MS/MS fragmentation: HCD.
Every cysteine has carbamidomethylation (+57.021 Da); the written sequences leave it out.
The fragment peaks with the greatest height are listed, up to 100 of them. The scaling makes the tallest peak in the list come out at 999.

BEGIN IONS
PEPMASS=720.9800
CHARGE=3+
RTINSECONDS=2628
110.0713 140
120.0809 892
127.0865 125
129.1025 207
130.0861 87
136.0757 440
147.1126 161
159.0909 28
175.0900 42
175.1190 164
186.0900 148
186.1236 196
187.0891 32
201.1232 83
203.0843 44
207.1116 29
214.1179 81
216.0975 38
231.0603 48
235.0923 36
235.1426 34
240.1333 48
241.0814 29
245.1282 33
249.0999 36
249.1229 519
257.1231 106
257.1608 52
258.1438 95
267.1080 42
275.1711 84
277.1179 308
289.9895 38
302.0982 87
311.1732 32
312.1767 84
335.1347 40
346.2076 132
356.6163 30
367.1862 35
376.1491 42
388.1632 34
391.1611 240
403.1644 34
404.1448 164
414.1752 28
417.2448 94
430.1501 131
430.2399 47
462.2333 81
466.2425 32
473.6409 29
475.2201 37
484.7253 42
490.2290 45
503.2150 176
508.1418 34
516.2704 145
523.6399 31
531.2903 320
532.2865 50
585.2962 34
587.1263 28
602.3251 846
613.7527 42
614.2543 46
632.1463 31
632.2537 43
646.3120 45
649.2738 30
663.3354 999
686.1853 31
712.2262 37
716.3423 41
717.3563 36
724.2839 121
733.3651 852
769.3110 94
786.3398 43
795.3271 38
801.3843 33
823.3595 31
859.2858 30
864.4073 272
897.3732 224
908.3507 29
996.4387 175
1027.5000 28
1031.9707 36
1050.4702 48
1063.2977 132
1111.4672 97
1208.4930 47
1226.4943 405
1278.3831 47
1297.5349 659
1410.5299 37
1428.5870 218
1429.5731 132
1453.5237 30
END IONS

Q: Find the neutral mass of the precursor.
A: The calculation (m/z − 1.00728) × 3 returns 2159.918 Da.

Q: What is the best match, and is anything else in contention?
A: [Gln->pyro-Glu]-QEYVEHQVDDAMMANAAQK, confident

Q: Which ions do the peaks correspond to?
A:
m/z 147.1126: y1
m/z 275.1711: y2
m/z 346.2076: y3
m/z 417.2448: y4
m/z 531.2903: y5
m/z 602.3251: y6
m/z 733.3651: y7
m/z 367.1862: y7^2+
m/z 864.4073: y8
m/z 1050.4702: y10
m/z 241.0814: b2
m/z 404.1448: b3
m/z 503.2150: b4
m/z 632.2537: b5
m/z 769.3110: b6
m/z 897.3732: b7
m/z 996.4387: b8
m/z 1111.4672: b9
m/z 1226.4943: b10
m/z 613.7527: b10^2+
m/z 1297.5349: b11
m/z 649.2738: b11^2+
m/z 129.1025: y1-H2O
m/z 130.0861: y1-NH3
m/z 257.1608: y2-H2O
m/z 258.1438: y2-NH3
m/z 585.2962: y6-NH3
m/z 716.3423: y7-NH3
m/z 1208.4930: b10-H2O
m/z 376.1491: a3
m/z 475.2201: a4
m/z 175.0900: internal AM-CO
m/z 203.0843: internal AM
m/z 231.0603: internal DD
m/z 249.0999: internal EH-H2O
m/z 257.1231: internal ANA
m/z 267.1080: internal EH
m/z 302.0982: internal DDA
m/z 388.1632: internal MANA
m/z 110.0713: H immonium
m/z 136.0757: Y immonium
m/z 614.2543: b10^2+ iso1

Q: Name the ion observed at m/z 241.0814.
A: You are looking at b2 at m/z 241.0814, which corresponds to the first 2 residues (QE), charge 1+.

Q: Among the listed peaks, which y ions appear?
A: y1, y2, y3, y4, y5, y6, y7, y8 and y10.

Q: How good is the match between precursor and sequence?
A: By calculation the m/z is 720.9823, which means an error of -3.3 ppm.

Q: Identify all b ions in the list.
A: b2, b3, b4, b5, b6, b7, b8, b9, b10 and b11.